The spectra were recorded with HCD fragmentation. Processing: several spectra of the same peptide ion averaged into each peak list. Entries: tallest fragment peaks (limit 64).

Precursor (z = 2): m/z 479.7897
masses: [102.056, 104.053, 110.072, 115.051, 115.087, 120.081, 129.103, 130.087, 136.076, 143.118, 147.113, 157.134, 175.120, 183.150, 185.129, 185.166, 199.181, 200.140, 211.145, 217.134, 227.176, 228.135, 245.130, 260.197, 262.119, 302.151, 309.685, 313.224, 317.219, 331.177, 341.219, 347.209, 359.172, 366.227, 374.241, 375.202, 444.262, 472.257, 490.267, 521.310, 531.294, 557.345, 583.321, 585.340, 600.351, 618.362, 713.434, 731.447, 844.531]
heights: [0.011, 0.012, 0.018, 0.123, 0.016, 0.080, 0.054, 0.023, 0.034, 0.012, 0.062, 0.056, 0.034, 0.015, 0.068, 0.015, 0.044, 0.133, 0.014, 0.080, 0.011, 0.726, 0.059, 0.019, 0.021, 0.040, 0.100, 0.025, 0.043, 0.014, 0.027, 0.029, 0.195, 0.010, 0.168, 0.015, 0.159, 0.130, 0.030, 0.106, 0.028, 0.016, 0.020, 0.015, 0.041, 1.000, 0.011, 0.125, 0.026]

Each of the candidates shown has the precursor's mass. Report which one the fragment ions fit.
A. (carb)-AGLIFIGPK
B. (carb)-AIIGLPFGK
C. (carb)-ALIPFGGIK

C, (carb)-ALIPFGGIK. The b and y ion matches total 3 for A, 9 for B and 14 for C.

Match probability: 0.99
Peaks accounted for: 115.051 b1; 120.081 imm. F; 129.103 y1-H2O; 130.087 y1-NH3; 147.113 y1; 183.150 int. IP-CO; 199.181 int. LI-CO; 200.140 a2; 211.145 int. IP; 217.134 int. PF-CO; 227.176 int. LI; 228.135 b2; 245.130 int. PF; 260.197 y2; 262.119 int. FGG; 302.151 int. PFG; 309.685 y6^2; 313.224 a3; 317.219 y3; 341.219 b3; 359.172 int. PFGG; 366.227 y7^2; 374.241 y4; 375.202 int. FGGI; 472.257 int. PFGGI; 521.310 y5; 557.345 a5; 585.340 b5; 618.362 y6; 731.447 y7; 844.531 y8